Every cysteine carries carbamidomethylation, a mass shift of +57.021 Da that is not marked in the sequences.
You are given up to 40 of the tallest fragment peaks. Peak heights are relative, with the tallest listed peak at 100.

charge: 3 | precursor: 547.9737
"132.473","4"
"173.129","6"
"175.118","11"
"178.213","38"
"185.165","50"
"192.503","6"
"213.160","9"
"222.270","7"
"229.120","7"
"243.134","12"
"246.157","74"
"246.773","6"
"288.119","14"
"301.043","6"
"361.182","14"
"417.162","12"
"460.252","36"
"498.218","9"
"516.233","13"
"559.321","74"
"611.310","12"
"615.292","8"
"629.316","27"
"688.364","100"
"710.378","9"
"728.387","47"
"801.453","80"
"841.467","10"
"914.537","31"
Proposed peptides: {"VISEAEVILEVVDAR": "99%"}
Molecular formula: C72H124N18O25; Calculated monoisotopic mass: 1640.8985 Da; Bond coverage: 10 of 14; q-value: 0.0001; Residues whose order the peaks leave open: V1-I2, S3-E6
Fragment assignments: [(175.118, "y1"), (185.165, "a2"), (213.160, "b2"), (229.120, "internal EV"), (243.134, "internal LE"), (246.157, "y2"), (288.119, "internal SEA"), (361.182, "y3"), (417.162, "internal SEAE"), (460.252, "y4"), (559.321, "y5"), (611.310, "b6-H2O"), (629.316, "b6"), (688.364, "y6"), (710.378, "b7-H2O"), (728.387, "b7"), (801.453, "y7"), (841.467, "b8"), (914.537, "y8")]

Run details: Organisms in this study: Spodoptera frugiperda and Trichoplusia ni. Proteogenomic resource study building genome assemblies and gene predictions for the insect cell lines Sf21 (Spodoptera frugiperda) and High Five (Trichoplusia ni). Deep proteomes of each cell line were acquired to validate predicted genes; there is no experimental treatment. Protease: trypsin. Fragment m/z values are singly charged equivalents where a charge could be assigned, and as recorded otherwise.